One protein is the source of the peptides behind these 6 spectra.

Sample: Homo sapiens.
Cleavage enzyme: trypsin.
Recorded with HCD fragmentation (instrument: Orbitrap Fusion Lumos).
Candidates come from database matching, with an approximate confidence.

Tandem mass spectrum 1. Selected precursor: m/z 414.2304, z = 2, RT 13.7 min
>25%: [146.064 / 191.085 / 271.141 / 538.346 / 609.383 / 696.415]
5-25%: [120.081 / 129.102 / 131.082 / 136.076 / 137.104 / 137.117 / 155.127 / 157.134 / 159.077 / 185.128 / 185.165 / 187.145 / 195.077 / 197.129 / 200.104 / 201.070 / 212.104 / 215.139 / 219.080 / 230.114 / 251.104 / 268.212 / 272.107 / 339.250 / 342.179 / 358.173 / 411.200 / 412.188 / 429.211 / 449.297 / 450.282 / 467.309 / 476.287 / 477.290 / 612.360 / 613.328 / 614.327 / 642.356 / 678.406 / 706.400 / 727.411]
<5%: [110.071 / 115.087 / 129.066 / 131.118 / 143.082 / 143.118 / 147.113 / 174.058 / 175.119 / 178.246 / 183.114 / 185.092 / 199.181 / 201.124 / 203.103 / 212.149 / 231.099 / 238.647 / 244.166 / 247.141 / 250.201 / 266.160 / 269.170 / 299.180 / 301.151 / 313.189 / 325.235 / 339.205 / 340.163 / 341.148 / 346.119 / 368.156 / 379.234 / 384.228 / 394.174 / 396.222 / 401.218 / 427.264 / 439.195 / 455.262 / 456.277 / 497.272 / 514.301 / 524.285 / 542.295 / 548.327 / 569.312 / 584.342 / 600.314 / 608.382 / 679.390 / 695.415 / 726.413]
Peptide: MSAAQALK(+8.01)
Assignment confidence: very high
Peak annotations: y1-H2O at 137.12 | y1 at 155.13 | a2 at 191.09 | b2-H2O at 201.07 | internal SAA-H2O at 212.10 | b2 at 219.08 | internal SAA at 230.11 | y2-H2O at 250.20 | y2 at 268.21 | internal AAQ at 271.14 | b3-H2O at 272.11 | internal QAL at 313.19 | y3 at 339.25 | internal AAQA at 342.18 | internal SAAQ at 358.17 | internal AQAL at 384.23 | y4-H2O at 449.30 | y4-NH3 at 450.28 | y4 at 467.31 | y5 at 538.35 | y6 at 609.38 | y7-H2O at 678.41 | y7-NH3 at 679.39 | y7 at 696.42

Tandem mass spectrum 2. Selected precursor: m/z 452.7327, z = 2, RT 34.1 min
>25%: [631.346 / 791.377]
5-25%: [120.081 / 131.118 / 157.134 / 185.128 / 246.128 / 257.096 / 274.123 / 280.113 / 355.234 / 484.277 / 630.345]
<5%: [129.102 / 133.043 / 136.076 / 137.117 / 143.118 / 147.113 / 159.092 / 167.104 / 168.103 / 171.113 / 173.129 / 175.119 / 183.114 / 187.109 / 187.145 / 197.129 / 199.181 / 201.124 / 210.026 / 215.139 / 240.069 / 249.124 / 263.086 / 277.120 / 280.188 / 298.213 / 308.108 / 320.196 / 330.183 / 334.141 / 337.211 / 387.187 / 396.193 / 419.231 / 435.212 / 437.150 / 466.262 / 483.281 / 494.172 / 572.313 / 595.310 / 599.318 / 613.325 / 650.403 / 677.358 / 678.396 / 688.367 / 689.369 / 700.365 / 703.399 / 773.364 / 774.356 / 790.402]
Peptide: LC(+57.02)FEGLR(+10.01)
Assignment confidence: very high
Peak annotations: F immonium at 120.08 | C(cam) immonium at 133.04 | internal GL-CO at 143.12 | y1-NH3 at 168.10 | internal GL at 171.11 | y1 at 185.13 | a2 at 246.13 | internal FE-CO at 249.12 | b2 at 274.12 | internal FE at 277.12 | internal C(+57.02)F-CO at 280.11 | y2 at 298.21 | internal C(+57.02)F at 308.11 | internal FEG at 334.14 | y3 at 355.23 | y6-H2O++ at 387.19 | y6++ at 396.19 | internal C(+57.02)FE at 437.15 | y4-H2O at 466.26 | y4 at 484.28 | internal C(+57.02)FEG at 494.17 | y5 at 631.35 | y6-H2O at 773.36 | y6-NH3 at 774.36 | y6 at 791.38

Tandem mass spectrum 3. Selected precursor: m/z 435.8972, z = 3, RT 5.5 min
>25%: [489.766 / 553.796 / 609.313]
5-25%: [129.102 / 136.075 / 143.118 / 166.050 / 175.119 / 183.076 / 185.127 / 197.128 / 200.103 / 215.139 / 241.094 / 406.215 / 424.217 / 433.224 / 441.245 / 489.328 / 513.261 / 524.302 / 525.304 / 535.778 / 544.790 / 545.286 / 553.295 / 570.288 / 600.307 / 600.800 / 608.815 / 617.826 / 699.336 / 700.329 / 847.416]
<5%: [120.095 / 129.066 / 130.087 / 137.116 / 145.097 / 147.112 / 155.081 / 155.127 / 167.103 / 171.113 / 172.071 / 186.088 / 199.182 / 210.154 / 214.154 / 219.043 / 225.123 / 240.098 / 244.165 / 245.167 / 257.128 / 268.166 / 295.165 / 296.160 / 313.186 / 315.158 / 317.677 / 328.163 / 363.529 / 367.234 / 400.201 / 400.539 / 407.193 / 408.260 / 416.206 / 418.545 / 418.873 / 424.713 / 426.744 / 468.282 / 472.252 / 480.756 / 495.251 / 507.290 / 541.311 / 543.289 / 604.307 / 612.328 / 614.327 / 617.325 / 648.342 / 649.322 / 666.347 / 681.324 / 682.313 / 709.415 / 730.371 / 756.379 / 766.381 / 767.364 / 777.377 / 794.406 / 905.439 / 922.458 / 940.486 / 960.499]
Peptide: AQQLR(+10.01)EEQQR(+10.01)
Assignment confidence: very high
Peak annotations: b2-NH3 at 183.08 | y1 at 185.13 | b2 at 200.10 | y2-NH3 at 296.16 | y2 at 313.19 | b3 at 328.16 | internal QLR(+10.01) at 408.26 | b4-NH3 at 424.22 | b7-NH3++ at 424.71 | b7++ at 433.22 | b4 at 441.25 | y7-H2O++ at 480.76 | y7++ at 489.77 | y8-H2O++ at 544.79 | y8-NH3++ at 545.29 | y8++ at 553.80 | y4 at 570.29 | y9-H2O++ at 608.82 | y9-NH3++ at 609.31 | y9++ at 617.83 | y5-H2O at 681.32 | y5 at 699.34

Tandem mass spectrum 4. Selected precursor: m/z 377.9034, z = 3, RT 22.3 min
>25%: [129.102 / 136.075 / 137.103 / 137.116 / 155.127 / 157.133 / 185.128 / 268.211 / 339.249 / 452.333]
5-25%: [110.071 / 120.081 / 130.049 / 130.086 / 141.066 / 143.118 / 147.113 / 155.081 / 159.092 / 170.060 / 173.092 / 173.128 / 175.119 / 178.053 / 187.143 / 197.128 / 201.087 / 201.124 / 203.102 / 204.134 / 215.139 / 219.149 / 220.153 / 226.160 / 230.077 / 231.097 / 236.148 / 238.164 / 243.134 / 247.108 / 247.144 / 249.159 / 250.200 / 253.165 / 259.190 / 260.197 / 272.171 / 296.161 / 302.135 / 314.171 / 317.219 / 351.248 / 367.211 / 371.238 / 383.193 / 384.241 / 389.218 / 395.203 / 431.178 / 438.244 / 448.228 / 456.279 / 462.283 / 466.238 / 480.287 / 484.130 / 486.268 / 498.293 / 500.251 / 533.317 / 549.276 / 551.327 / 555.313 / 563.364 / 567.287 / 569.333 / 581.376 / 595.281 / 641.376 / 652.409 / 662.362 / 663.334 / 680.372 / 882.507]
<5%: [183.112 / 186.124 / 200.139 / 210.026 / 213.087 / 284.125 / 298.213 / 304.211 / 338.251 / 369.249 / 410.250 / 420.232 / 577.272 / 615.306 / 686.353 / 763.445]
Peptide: LK(+8.01)TEAEIALK(+8.01)
Assignment confidence: very high
Peak annotations: y1-H2O at 137.12 | y1 at 155.13 | b2 at 250.20 | y2 at 268.21 | internal TEA-H2O at 284.13 | internal AEI-H2O at 296.16 | internal IAL at 298.21 | internal TEA at 302.14 | internal AEI at 314.17 | y3 at 339.25 | b3 at 351.25 | internal TEAE at 431.18 | internal K(+8.01)TEA at 438.24 | y4 at 452.33 | b4-H2O at 462.28 | b4 at 480.29 | b5-H2O at 533.32 | b5 at 551.33 | y5-H2O at 563.36 | y5 at 581.38 | y6 at 652.41 | b6-H2O at 662.36 | b6 at 680.37 | y7-H2O at 763.45 | y8 at 882.51

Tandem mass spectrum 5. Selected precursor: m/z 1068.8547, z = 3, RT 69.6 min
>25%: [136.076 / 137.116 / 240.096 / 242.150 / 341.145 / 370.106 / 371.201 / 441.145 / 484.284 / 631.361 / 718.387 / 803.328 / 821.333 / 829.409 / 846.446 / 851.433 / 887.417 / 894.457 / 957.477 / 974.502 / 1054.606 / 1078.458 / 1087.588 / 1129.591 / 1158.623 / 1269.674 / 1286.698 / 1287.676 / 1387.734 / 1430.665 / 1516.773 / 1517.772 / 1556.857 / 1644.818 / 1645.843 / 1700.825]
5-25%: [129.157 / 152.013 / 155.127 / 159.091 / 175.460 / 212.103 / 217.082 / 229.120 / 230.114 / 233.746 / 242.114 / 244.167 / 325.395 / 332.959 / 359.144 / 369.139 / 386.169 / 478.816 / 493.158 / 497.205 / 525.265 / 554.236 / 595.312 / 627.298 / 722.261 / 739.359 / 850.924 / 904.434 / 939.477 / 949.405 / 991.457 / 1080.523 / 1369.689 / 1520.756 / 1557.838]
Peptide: SEEM(+15.99)QTVQQEQLLQETQALQQSFLSEK(+8.01)
Assignment confidence: very high
Peak annotations: y1-H2O at 137.12 | y1 at 155.13 | internal QT-H2O at 212.10 | b2 at 217.08 | internal QT at 230.11 | internal QL at 242.15 | y3 at 371.20 | internal QQE at 386.17 | y4 at 484.28 | b4 at 493.16 | y5 at 631.36 | y6 at 718.39 | b6 at 722.26 | b7-H2O at 803.33 | b7 at 821.33 | y7-NH3 at 829.41 | y7 at 846.45 | b8 at 949.41 | y8-NH3 at 957.48 | y8 at 974.50 | y9 at 1087.59 | y10 at 1158.62 | y11 at 1286.70 | y12 at 1387.73 | y13 at 1516.77 | y13 iso1 at 1517.77 | y14 at 1644.82

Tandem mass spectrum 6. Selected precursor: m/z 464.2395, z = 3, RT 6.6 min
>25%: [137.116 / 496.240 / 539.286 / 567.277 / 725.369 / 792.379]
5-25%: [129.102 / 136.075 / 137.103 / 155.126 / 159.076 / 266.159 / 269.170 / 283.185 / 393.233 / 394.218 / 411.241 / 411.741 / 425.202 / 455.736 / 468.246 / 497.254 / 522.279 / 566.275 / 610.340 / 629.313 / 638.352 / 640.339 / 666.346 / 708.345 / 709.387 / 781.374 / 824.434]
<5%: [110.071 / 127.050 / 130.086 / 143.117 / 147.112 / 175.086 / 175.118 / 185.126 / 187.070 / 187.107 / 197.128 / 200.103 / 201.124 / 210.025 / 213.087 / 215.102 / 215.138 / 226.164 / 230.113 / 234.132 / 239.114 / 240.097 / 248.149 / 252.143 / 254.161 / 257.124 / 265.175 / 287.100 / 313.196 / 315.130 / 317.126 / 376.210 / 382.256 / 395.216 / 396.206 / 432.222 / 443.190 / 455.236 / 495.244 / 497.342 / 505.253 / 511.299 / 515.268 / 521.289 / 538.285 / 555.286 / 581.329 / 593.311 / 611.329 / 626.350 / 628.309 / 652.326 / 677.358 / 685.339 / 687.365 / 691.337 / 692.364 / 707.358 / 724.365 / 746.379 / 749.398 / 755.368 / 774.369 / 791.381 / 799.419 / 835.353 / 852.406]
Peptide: R(+10.01)EEAAVDAQQQK(+8.01)
Assignment confidence: very high
Peak annotations: y1-H2O at 137.12 | y1 at 155.13 | internal DA-CO at 159.08 | internal DA at 187.07 | internal VD-CO at 187.11 | internal AQ at 200.10 | internal VD at 215.10 | internal QQ at 257.12 | y2-H2O at 265.18 | y2-NH3 at 266.16 | y2 at 283.19 | internal DAQ at 315.13 | y3-H2O at 393.23 | y3-NH3 at 394.22 | y3 at 411.24 | b3 at 425.20 | internal DAQQ at 443.19 | a4 at 468.25 | b4 at 496.24 | y4-H2O at 521.29 | y4-NH3 at 522.28 | b5 at 567.28 | y5-NH3 at 593.31 | y5 at 610.34 | a6 at 638.35 | b6 at 666.35 | y6-H2O at 707.36 | y6-NH3 at 708.35 | y6 at 725.37 | b7 at 781.37 | y7 at 824.43 | b8 at 852.41

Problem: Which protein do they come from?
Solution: Plectin (PLEC, Q15149).